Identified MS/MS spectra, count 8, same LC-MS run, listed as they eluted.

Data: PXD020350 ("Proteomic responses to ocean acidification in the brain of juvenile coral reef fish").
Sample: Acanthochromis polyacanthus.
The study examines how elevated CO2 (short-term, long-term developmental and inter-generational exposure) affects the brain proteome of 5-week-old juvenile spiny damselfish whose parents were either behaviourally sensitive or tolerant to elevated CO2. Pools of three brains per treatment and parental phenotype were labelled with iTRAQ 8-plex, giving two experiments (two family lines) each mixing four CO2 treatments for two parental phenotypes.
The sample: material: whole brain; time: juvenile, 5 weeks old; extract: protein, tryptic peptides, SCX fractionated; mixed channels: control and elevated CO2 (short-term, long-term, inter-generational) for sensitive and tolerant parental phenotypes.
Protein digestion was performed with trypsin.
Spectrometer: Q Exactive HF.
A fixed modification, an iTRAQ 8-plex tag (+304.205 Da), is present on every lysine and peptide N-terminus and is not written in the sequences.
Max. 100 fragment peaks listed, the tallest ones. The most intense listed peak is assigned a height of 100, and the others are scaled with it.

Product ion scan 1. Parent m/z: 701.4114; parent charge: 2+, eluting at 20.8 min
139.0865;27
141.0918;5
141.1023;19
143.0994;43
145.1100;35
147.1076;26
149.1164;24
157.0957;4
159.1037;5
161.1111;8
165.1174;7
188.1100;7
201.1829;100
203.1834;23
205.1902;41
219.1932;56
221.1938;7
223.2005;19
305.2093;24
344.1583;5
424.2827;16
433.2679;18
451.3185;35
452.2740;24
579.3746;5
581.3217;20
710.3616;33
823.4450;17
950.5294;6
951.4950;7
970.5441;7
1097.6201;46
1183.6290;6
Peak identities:
  451.3185 y1 +K
  950.5294 y6
  452.2740 b1 +F
  581.3217 b2 +E
  710.3616 b3 +E
  951.4950 b6 +GAL
  424.2827 a1
  305.2093 tag ion
Matches: {"FEEGALK": "90%"}

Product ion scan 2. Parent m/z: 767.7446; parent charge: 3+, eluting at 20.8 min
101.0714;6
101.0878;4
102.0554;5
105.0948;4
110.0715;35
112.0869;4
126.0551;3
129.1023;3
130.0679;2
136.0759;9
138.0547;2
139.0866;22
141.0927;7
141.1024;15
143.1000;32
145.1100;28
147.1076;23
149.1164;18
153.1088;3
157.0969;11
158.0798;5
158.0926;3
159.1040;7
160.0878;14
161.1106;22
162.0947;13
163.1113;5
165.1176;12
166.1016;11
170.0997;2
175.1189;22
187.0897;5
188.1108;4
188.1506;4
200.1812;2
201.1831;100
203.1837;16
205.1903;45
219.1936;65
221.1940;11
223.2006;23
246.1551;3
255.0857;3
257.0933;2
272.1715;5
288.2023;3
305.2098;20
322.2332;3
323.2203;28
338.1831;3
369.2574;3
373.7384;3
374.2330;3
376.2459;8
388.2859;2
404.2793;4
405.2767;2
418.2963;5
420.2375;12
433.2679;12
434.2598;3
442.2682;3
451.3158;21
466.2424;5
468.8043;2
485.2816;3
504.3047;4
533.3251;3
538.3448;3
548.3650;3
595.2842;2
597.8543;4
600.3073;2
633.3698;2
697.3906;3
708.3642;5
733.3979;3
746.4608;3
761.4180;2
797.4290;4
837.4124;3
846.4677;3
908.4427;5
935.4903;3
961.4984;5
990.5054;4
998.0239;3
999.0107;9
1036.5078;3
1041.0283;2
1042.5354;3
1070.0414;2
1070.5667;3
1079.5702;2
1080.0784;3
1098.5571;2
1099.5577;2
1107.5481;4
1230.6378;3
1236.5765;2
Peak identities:
  175.1189 y1 +R
  338.1831 y2 +Y
  466.2424 y3 +Q
  595.2842 y4 +E
  708.3642 y5 +I
  837.4124 y6 +E
  908.4427 y7 +A
  1036.5078 y8 +Q
  1107.5481 y9 +A
  1236.5765 y10 +E
  433.2679 b1 +Q
  504.3047 b2 +A
  468.8043 b3++ +K
  533.3251 b4++ +E
  597.8543 b5++ +E
  633.3698 b6++ +A
  697.3906 b7++ +Q
  797.4290 b9++ +AE
  158.0926 y1-NH3
  405.2767 a1
  101.0714 Q immonium
  102.0554 E immonium
  112.0869 R-NH3 immonium
  136.0759 Y immonium
  305.2098 tag ion
Matches: {"QAKEEAQAEIEQYR": "90%"}

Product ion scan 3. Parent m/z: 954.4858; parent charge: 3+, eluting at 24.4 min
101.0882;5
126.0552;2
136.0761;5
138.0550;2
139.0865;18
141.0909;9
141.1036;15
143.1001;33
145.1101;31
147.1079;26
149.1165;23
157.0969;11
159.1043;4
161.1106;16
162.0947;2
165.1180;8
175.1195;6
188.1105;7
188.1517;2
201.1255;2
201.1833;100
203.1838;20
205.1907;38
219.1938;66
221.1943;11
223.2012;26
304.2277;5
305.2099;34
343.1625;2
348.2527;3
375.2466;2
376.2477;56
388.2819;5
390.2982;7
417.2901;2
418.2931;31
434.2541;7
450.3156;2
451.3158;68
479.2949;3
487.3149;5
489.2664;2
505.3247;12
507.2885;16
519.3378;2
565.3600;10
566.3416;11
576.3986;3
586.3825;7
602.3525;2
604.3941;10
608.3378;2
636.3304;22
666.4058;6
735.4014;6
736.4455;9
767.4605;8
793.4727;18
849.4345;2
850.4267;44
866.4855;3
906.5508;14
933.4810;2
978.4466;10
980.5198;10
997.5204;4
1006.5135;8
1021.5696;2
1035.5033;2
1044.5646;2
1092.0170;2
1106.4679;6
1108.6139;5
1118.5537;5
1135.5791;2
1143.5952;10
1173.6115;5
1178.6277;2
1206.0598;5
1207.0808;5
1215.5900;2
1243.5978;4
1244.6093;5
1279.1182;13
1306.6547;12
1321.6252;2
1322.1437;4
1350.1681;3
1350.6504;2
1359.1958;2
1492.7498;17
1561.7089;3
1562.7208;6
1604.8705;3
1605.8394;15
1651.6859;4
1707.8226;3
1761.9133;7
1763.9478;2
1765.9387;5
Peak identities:
  451.3158 y1 +K
  566.3416 y2 +D
  736.4455 y4 +GL
  793.4727 y5 +G
  906.5508 y6 +I
  1021.5696 y7 +D
  1108.6139 y8 +S
  1006.5135 y15++
  1243.5978 y19++
  376.2477 b1 +A
  507.2885 b2 +M
  636.3304 b3 +E
  735.4014 b4 +V
  850.4267 b5 +D
  1135.5791 b7 +ER
  978.4466 b14++
  1092.0170 b17++ +IGG
  1206.0598 b19++ +LD
  933.4810 y14-NH3++
  997.5204 y15-H2O++
  1118.5537 b7-NH3
  1215.5900 b8-NH3
  348.2527 a1
  479.2949 a2
  608.3378 a3
  343.1625 internal-DIGG
  136.0761 Y immonium
  305.2099 tag ion
Matches: {"AMEVDERPTEQYSDIGGLDK": "99%"}

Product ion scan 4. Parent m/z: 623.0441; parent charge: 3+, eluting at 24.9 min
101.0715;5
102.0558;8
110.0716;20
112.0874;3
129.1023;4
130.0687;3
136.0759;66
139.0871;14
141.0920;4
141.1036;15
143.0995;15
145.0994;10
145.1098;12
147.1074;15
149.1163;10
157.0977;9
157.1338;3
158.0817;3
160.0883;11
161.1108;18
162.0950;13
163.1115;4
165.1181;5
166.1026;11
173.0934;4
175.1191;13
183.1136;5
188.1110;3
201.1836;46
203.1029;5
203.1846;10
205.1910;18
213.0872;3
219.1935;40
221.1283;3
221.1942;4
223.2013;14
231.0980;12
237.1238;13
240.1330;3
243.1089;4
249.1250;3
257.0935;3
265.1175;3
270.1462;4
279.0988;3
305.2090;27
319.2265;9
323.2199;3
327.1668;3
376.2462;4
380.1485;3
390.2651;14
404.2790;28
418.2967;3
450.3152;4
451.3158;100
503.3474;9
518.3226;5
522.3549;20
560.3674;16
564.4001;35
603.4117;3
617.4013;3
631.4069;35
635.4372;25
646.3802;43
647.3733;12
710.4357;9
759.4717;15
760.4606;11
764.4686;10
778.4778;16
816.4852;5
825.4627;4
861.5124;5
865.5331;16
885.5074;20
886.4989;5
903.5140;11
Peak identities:
  451.3158 y1 +K
  564.4001 y2 +I
  635.4372 y3 +A
  865.5331 y5 +TE
  404.2790 b1 +V
  518.3226 b2 +N
  646.3802 b3 +Q
  759.4717 b4 +I
  816.4852 b5 +G
  903.5140 b6 +S
  885.5074 b6-H2O
  886.4989 b6-NH3
  101.0715 Q immonium
  102.0558 E immonium
  305.2090 tag ion
Matches: {"VNQIGSVTEAIK": "99%"}

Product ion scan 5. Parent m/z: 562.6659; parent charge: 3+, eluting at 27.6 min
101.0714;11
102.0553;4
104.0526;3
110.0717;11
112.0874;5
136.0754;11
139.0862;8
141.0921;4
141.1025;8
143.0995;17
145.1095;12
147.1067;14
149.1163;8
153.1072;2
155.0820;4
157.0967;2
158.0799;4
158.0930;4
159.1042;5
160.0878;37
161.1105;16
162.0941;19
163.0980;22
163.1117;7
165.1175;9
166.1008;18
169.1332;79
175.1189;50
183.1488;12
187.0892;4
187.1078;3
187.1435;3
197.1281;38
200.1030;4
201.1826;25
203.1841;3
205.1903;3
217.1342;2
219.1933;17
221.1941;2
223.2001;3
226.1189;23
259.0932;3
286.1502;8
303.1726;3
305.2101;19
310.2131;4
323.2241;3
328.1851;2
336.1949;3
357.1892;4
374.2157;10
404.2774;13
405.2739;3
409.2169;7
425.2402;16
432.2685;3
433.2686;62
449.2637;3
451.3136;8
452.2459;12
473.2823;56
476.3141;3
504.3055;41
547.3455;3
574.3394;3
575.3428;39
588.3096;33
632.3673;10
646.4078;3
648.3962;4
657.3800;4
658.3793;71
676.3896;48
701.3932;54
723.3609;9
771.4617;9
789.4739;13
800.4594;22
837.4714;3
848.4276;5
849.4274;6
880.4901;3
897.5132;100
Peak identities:
  175.1189 y1 +R
  303.1726 y2 +Q
  374.2157 y3 +A
  473.2823 y4 +V
  588.3096 y5 +D
  701.3932 y6 +L
  800.4594 y7 +V
  897.5132 y8 +P
  449.2637 y8++
  433.2686 b1 +Q
  504.3055 b2 +A
  575.3428 b3 +A
  676.3896 b4 +T
  789.4739 b5 +I
  158.0930 y1-NH3
  286.1502 y2-NH3
  357.1892 y3-NH3
  880.4901 y8-NH3
  658.3793 b4-H2O
  771.4617 b5-H2O
  405.2739 a1
  476.3141 a2
  547.3455 a3
  648.3962 a4
  169.1332 internal-PV-CO
  197.1281 internal-PV
  200.1030 internal-AQ
  310.2131 internal-IPV
  328.1851 internal-VLD
  425.2402 internal-PVLD
  101.0714 Q immonium
  112.0874 R-NH3 immonium
  305.2101 tag ion
Matches: {"QAATIPVLDVAQR": "99%"}

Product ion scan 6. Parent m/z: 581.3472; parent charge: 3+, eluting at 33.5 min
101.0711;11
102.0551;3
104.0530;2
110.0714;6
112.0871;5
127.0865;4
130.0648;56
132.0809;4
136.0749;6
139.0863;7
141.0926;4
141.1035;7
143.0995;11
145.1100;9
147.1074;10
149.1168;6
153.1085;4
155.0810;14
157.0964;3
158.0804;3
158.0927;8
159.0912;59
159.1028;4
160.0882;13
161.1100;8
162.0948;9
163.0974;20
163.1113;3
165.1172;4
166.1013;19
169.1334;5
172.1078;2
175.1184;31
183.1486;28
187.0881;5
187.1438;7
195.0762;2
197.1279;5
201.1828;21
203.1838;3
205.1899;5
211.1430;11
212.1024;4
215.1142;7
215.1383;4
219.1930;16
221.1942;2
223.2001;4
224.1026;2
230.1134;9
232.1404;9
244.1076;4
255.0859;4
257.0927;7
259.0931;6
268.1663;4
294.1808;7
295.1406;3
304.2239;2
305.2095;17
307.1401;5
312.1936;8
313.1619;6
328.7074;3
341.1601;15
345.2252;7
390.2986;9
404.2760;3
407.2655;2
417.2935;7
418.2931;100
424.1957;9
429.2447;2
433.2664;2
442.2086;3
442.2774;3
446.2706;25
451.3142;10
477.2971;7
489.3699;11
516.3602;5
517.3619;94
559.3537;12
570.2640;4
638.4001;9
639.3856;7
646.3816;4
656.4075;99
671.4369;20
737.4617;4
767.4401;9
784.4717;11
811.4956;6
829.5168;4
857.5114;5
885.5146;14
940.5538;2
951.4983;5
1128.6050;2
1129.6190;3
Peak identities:
  175.1184 y1 +R
  232.1404 y2 +G
  345.2252 y3 +I
  446.2706 y4 +T
  559.3537 y5 +I
  656.4075 y6 +P
  328.7074 y6++
  784.4717 y7 +Q
  885.5146 y8 +T
  1128.6050 y10 +GW
  418.2931 b1 +L
  517.3619 b2 +V
  671.4369 b4 +PG
  857.5114 b5 +W
  158.0927 y1-NH3
  215.1142 y2-NH3
  429.2447 y4-NH3
  638.4001 y6-H2O
  639.3856 y6-NH3
  767.4401 y7-NH3
  940.5538 b6-H2O
  390.2986 a1
  489.3699 a2
  829.5168 a5
  127.0865 internal-PG-CO
  155.0810 internal-PG
  169.1334 internal-VP-CO
  183.1486 internal-PI-CO
  187.1438 internal-IT-CO
  197.1279 internal-VP
  211.1430 internal-PI
  212.1024 internal-TQ-H2O
  215.1383 internal-IT
  230.1134 internal-TQ
  244.1076 internal-GW
  294.1808 internal-PIT-H2O
  312.1936 internal-PIT
  341.1601 internal-PGW
  442.2086 internal-PGWT
  570.2640 internal-PGWTQ
  101.0711 Q immonium
  112.0871 R-NH3 immonium
  159.0912 W immonium
  305.2095 tag ion
Matches: {"LVPGWTQPITIGR": "99%"}

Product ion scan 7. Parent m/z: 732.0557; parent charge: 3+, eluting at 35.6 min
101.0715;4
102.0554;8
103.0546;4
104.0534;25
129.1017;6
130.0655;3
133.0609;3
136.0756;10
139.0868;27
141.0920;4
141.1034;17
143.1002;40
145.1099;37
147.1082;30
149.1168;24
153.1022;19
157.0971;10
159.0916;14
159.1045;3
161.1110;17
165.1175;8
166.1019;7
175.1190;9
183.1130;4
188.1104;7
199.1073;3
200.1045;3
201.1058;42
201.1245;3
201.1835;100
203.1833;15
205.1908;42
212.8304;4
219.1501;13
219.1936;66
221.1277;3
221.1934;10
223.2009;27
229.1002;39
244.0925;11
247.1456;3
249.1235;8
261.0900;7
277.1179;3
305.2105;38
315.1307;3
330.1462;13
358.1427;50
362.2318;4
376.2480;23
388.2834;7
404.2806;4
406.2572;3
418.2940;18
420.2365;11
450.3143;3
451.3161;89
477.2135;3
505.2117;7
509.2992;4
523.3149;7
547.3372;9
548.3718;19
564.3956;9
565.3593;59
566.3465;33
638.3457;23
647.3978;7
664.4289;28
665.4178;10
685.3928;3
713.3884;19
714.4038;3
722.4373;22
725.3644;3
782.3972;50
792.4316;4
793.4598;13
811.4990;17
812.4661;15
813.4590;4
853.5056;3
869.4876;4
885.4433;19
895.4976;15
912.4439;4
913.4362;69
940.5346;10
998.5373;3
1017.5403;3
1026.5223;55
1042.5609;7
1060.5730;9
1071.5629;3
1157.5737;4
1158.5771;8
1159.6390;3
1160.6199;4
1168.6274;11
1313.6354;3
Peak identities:
  451.3161 y1 +K
  565.3593 y2 +N
  664.4289 y3 +V
  811.4990 y4 +F
  406.2572 y4++
  940.5346 y5 +E
  1071.5629 y6 +M
  1168.6274 y7 +P
  376.2480 b1 +A
  523.3149 b2 +F
  638.3457 b3 +D
  725.3644 b4 +S
  782.3972 b5 +G
  913.4362 b6 +M
  1026.5223 b7 +L
  647.3978 y3-NH3
  885.4433 a6
  358.1427 internal-PME
  505.2117 internal-PMEF
  102.0554 E immonium
  104.0534 M immonium
  305.2105 tag ion
Matches: {"AFDSGMLPMEFVNK": "99%"}

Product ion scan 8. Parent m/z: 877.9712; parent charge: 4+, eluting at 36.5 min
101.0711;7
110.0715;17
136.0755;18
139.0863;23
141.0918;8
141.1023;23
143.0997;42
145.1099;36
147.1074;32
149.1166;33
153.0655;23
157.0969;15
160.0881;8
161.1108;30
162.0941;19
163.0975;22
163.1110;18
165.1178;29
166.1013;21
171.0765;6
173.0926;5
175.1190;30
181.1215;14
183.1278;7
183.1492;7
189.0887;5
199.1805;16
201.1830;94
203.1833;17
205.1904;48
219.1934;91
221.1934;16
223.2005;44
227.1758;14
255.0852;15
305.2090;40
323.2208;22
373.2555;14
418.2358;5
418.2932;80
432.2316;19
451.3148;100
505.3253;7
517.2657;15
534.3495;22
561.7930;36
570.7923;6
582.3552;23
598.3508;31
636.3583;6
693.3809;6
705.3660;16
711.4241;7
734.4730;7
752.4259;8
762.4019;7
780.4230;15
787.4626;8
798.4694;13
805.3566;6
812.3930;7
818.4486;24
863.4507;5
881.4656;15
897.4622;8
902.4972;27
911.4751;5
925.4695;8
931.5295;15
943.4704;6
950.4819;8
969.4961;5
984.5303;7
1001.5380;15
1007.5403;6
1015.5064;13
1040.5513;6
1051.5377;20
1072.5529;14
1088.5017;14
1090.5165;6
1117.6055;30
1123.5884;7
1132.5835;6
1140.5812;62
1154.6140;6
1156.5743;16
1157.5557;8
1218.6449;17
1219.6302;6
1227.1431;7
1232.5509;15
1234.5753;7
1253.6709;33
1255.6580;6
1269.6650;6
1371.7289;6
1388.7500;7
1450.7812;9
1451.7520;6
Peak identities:
  451.3148 y1 +K
  598.3508 y2 +M(+15.99)
  711.4241 y3 +L
  798.4694 y4 +S
  984.5303 y6 +AD
  1218.6449 y8 +FS
  943.4704 y14++
  1015.5064 y16++ +GS
  418.2932 b1 +I
  505.3253 b2 +S
  636.3583 b3 +M
  693.3809 b4 +G
  780.4230 b5 +S
  881.4656 b6 +T
  1140.5812 b9 +STA
  1253.6709 b10 +L
  1219.6302 b21++
  534.3495 y2-CH4SO
  911.4751 y14-CH4SO++
  762.4019 b5-H2O
  863.4507 b6-H2O
  950.4819 b7-H2O
  1051.5377 b8-H2O
  752.4259 a5
  305.2090 tag ion
Matches: {"ISMGSTSTALLLGSPADRLDFSADSLM(+15.99)K": "99%"}